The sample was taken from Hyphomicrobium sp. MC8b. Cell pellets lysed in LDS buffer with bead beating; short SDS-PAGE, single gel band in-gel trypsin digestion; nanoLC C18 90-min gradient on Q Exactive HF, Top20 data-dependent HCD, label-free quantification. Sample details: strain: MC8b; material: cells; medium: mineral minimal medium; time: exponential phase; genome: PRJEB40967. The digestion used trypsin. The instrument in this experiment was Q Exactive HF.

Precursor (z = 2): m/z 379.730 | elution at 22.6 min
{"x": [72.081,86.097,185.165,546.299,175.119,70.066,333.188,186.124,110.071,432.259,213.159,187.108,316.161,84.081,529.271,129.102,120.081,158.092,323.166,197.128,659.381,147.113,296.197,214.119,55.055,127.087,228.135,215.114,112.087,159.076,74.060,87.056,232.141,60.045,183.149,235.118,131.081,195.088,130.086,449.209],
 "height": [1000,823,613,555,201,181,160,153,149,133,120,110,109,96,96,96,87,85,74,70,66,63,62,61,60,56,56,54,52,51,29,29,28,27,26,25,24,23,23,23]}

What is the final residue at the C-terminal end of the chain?
Arginine, symbol R.

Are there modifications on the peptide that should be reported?
Modifications to report: none.

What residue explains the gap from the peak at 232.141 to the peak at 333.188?
The residue mass of threonine (T) is 101.048, which matches the gap of 101.047.

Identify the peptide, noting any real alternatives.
{"VLNVTGR": 0.99}

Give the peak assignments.
imm V 72.081; imm T 74.060; imm L/I 86.097; imm N 87.056; imm R-NH3 112.087; internal TG-CO 131.081; y1-NH3 158.092; internal TG 159.076; y1 175.119; a2 185.165; internal NV-CO 186.124; b2 213.159; internal NV 214.119; y2-NH3 215.114; internal LN 228.135; y2 232.141; y3-NH3 316.161; y3 333.188; y4 432.259; y5-NH3 529.271; y5 546.299; y6 659.381

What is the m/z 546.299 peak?
Ion y5 is the peak at m/z 546.299: the last 5 residues (NVTGR), charge 1+.

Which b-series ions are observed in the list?
b2.

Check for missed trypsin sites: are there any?
Missed sites: 0.